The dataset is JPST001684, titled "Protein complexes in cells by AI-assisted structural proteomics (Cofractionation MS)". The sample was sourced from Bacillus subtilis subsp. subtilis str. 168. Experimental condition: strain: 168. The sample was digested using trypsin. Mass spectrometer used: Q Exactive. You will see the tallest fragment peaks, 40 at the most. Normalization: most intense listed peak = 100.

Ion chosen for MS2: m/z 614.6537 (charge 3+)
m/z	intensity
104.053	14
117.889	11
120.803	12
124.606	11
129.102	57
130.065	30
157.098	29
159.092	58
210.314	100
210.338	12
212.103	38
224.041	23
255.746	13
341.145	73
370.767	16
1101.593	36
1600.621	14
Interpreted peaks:
mz,ion
104.053,Imm-M
129.102,a2
157.098,b2
159.092,Imm-W
341.145,int(PNE)
1101.593,y10
Best candidate: GVIPNEMPASWSLEALK
Probability: 60%